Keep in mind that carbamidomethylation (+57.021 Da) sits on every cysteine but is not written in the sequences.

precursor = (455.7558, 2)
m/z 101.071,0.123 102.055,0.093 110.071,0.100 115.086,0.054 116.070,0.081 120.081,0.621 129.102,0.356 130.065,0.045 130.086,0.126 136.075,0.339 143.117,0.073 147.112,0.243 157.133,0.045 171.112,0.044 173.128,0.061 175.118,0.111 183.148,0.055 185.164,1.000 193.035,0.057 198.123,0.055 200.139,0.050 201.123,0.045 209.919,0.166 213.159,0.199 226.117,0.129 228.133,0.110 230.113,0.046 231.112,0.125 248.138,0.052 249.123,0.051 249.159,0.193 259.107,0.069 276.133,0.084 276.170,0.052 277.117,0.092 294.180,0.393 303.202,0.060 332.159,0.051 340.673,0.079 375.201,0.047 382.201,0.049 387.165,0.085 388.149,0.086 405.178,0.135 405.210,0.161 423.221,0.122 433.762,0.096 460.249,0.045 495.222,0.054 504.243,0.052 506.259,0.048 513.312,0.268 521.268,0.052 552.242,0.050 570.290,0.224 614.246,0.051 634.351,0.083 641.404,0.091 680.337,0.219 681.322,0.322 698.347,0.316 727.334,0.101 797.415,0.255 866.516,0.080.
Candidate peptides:
  LVQFEFK: 99%
PTMs: none
Formula: C45H67N9O11
Calculated mass: 909.4960 Da
Precursor mass error: +1.1 ppm
Matched intensity: 66%
Backbone bonds with an ion: 6 of 6
Protein match: Fumarylacetoacetate hydrolase domain-containing protein 2-like (LOC116302201, A0A6P8IKK9)
Residues whose order the peaks leave open: none
Peak labels: a2 at 185.164, imm. F at 120.081, y2 at 294.180, y1-H2O at 129.102, y5-NH3 at 681.322, y5 at 698.347, y6 at 797.415, y1 at 147.112, y4 at 570.290, y5-H2O at 680.337, b2 at 213.159, y3-H2O at 405.210, internal QFE at 405.178, y1-NH3 at 130.086, imm. Q at 101.071, y3 at 423.221, internal VQ at 228.133, imm. E at 102.055, internal FE at 277.117, internal QFE-H2O at 387.165, internal QF at 276.133, y5-H2O(2+) at 340.673, internal FE-H2O at 259.107, internal VQFE at 504.243, internal QF-CO at 248.138, y2-H2O at 276.170, internal FE-CO at 249.123, internal VQ-CO at 200.139, internal QFEF at 552.242, internal VQF at 375.201

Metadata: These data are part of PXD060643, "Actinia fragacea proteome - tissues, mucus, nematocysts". The sample was sourced from Actinia fragacea. Experimental condition: extract: SDT buffer protein extract, trypsin digest. Protein digestion was performed with trypsin. Acquisition was done on Q Exactive HF.